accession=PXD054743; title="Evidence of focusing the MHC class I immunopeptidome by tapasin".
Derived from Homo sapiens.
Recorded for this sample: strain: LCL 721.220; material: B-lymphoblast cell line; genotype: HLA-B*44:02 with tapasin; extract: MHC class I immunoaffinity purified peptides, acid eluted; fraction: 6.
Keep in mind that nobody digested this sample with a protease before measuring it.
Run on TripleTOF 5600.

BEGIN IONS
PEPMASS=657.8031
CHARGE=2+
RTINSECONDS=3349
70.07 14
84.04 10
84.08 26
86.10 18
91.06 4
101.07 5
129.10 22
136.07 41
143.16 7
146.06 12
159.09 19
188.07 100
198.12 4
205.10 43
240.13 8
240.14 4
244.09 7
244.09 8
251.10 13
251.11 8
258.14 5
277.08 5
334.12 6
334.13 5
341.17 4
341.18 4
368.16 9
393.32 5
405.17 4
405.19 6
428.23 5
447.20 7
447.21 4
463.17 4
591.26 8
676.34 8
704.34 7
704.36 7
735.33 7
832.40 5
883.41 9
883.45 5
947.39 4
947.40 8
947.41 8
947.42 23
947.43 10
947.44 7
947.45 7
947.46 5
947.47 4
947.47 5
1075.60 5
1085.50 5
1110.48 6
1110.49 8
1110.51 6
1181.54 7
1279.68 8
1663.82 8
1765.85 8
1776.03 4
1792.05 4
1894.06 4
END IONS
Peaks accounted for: 205.10 = y1, 368.16 = y2, 258.14 = b2, 405.17 = b3, 591.26 = b4, 704.34 = b5, 832.40 = b6, 947.42 = b7, 1110.49 = b8, 240.13 = b2-H2O, 676.34 = a5, 447.20 = internal M[+15.9949]WL, 84.04 = immonium E-H2O, 86.10 = immonium L/I, 101.07 = immonium Q, 136.07 = immonium Y, 159.09 = immonium W
Suggested sequence: KEM[+15.9949]WLQDYW
Reliability: 90%
Molecular formula: C62H83N13O17S | Precursor mass error: +12.6 ppm | Bond coverage: 7 of 8 | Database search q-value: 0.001 | Protein match: GDP-fucose protein O-fucosyltransferase 4 (FUT11, Q495W5) | Position in protein: 447-455 | Observed mass: 1313.592 Da | Order not fixed by the main ion series: K1-E2